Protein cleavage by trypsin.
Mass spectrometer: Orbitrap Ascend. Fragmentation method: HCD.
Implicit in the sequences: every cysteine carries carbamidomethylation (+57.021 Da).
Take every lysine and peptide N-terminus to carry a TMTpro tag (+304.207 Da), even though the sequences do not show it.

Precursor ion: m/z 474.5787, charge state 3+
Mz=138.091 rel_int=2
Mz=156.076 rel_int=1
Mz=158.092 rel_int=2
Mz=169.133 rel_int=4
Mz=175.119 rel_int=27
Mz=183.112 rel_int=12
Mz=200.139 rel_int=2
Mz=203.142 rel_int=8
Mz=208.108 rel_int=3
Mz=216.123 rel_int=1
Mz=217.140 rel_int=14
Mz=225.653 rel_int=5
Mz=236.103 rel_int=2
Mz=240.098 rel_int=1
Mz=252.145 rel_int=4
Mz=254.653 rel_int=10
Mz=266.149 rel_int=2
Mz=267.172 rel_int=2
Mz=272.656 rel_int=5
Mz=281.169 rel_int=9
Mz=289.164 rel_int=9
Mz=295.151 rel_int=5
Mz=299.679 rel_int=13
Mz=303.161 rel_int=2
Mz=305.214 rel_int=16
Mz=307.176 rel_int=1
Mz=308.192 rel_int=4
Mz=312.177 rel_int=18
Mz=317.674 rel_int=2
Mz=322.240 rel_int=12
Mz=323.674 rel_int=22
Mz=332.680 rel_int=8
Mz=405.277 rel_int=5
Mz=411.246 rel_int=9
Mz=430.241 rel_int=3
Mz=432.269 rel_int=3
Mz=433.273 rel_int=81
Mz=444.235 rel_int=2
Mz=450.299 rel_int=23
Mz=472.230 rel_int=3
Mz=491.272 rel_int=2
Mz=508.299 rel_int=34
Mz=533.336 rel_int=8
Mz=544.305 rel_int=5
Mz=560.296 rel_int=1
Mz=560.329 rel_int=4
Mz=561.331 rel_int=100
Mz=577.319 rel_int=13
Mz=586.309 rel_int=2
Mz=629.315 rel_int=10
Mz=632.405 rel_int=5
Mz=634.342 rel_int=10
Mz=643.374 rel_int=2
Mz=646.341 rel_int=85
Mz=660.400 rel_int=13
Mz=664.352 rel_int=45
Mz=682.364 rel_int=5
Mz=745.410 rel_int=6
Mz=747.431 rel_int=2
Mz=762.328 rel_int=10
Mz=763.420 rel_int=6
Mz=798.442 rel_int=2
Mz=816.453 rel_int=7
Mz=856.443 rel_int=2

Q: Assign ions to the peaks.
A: 175.119 y1 +R; 312.177 y2 +H; 411.246 y3 +V; 508.299 y4 +P; 254.653 y4^2+; 762.328 y6 +SS[Phospho]; 433.273 b1 +Q; 561.331 b2 +Q; 660.400 b3 +V; 747.431 b4 +S; 158.092 y1-NH3; 295.151 y2-NH3; 491.272 y4-NH3; 577.319 y5-H3PO4; 289.164 y5-H3PO4^2+; 664.352 y6-H3PO4; 332.680 y6-H3PO4^2+; 763.420 y7-H3PO4; 544.305 b2-NH3; 643.374 b3-NH3; 816.453 b5-H3PO4; 405.277 a1; 533.336 a2; 632.405 a3; 305.214 tag ion

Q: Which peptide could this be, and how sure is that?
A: QQVSS[Phospho]PVHR
Match confidence: confident

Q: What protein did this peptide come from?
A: Zinc finger protein with KRAB and SCAN domains 2 (ZKSCAN2, Q63HK3), residues 132 to 140.

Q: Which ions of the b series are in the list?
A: b1, b2, b3 and b4.

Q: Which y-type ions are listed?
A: y1, y2, y3, y4 and y6.